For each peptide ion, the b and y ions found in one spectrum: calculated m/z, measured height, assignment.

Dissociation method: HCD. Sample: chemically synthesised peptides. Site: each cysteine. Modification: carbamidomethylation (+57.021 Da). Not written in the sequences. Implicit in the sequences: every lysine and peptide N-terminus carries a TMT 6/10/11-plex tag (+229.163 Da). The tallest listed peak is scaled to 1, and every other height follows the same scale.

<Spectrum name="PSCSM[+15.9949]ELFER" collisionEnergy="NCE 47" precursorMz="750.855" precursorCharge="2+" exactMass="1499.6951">
<mz>175.119 304.162 414.255 451.230 564.314 574.286 661.318 693.357 808.353 937.396</mz>
<intensity>1.000 0.100 0.290 0.080 0.210 0.190 0.230 0.070 0.020 0.020</intensity>
<ion>"y1" "y2" "b2" "y3" "y4" "b3" "b4" "y5" "b5" "b6"</ion>
</Spectrum>

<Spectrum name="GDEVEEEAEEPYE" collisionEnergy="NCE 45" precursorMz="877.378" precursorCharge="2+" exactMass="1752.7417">
<mz>148.060 287.192 311.124 402.219 408.177 531.261 630.330 759.372 888.415 1017.457 1088.495 1217.537</mz>
<intensity>0.110 0.080 0.650 0.670 0.170 1.000 0.560 0.660 0.480 0.320 0.100 0.030</intensity>
<ion>"y1" "b1" "y2" "b2" "y3" "b3" "b4" "b5" "b6" "b7" "b8" "b9"</ion>
</Spectrum>

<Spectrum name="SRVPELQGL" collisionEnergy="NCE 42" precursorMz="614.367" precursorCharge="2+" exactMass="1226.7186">
<mz>132.102 189.123 317.182 335.216 399.737 430.266 456.279 473.303 520.309 548.819 572.372 656.361 669.424 755.430 798.467 911.551 1039.610 1096.631</mz>
<intensity>0.230 0.170 0.070 0.040 1.000 0.020 0.470 0.200 0.430 0.150 0.050 0.060 0.020 0.020 0.420 0.140 0.030 0.010</intensity>
<ion>"y1" "y2" "y3" "b4^2" "b5^2" "y4" "b6^2" "b2" "b7^2" "b8^2" "b3" "y6" "b4" "y7" "b5" "b6" "b7" "b8"</ion>
</Spectrum>

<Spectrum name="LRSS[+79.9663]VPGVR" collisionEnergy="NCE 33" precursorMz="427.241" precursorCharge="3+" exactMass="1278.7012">
<mz>175.119 214.634 250.181 274.187 293.697 331.209 343.254 377.197 428.262 503.768 527.330 553.302</mz>
<intensity>0.440 0.330 0.320 0.020 0.180 0.100 0.040 0.100 1.000 0.060 0.140 0.020</intensity>
<ion>"y1" "y4^2" "b2^2" "y2" "b3^2" "y3" "b1" "b4^2" "y4" "b7^2" "y5" "b8^2"</ion>
</Spectrum>

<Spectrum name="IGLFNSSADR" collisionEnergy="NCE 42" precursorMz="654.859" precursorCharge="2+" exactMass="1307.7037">
<mz>175.119 290.146 343.254 361.183 400.276 448.215 513.360 535.247 649.290 660.428 774.471 796.358 861.503 909.442 966.464 1019.572</mz>
<intensity>1.000 0.050 0.210 0.050 0.360 0.060 0.520 0.090 0.070 0.280 0.180 0.090 0.060 0.040 0.240 0.010</intensity>
<ion>"y1" "y2" "b1" "y3" "b2" "y4" "b3" "y5" "y6" "b4" "b5" "y7" "b6" "y8" "y9" "b8"</ion>
</Spectrum>

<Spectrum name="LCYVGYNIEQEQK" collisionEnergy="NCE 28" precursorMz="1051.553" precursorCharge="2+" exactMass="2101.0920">
<mz>343.254 376.276 503.285 504.334 633.377 666.348 761.435 765.417 822.438 880.430 890.478 985.501 1003.562 1099.544 1117.605 1212.628 1280.668 1337.690 1341.671 1436.758 1469.730 1598.772 1599.822 1726.831 1759.852</mz>
<intensity>0.590 0.500 0.400 0.550 0.240 0.540 0.440 1.000 0.220 0.040 0.370 0.320 0.190 0.210 0.320 0.230 0.160 0.740 0.250 0.230 0.090 0.120 0.170 0.070 0.140</intensity>
<ion>"b1" "y1" "b2" "y2" "y3" "b3" "y4" "b4" "b5" "y12^2" "y5" "b6" "y6" "b7" "y7" "b8" "y8" "y9" "b9" "y10" "b10" "b11" "y11" "b12" "y12"</ion>
</Spectrum>

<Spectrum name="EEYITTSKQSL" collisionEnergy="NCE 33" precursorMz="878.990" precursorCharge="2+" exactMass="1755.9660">
<mz>359.213 488.255 651.319 704.450 705.898 764.403 769.927 791.482 813.443 865.450 892.530 966.498 993.578 1053.530 1106.662 1269.725 1398.768</mz>
<intensity>0.545 0.849 0.727 0.212 0.636 0.727 1.000 0.394 0.697 0.333 0.455 0.182 0.849 0.121 0.394 0.364 0.273</intensity>
<ion>"b1" "b2" "b3" "y4" "b8^2" "b4" "b9^2" "y5" "b10^2" "b5" "y6" "b6" "y7" "b7" "y8" "y9" "y10"</ion>
</Spectrum>

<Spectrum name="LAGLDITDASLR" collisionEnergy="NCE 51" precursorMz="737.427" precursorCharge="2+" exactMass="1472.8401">
<mz>175.119 288.203 343.254 375.235 414.291 446.272 471.313 561.299 584.397 662.347 699.424 775.431 812.508 1028.583</mz>
<intensity>0.890 0.120 0.520 0.070 0.290 0.700 0.470 0.040 0.190 0.020 1.000 0.100 0.040 0.040</intensity>
<ion>"y1" "y2" "b1" "y3" "b2" "y4" "b3" "y5" "b4" "y6" "b5" "y7" "b6" "b8"</ion>
</Spectrum>

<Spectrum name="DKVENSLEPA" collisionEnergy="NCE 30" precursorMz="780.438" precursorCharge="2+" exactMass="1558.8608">
<mz>187.108 345.197 522.808 566.324 622.866 687.387 702.455 735.914 801.523 930.566 1044.609 1131.641 1215.678 1244.725 1373.768</mz>
<intensity>0.340 0.030 0.070 0.280 0.260 1.000 0.010 0.040 0.020 0.010 0.020 0.030 0.010 0.040 0.090</intensity>
<ion>"y2" "b1" "b5^2" "b6^2" "b7^2" "b8^2" "b2" "b9^2" "b3" "b4" "b5" "b6" "y9" "b7" "b8"</ion>
</Spectrum>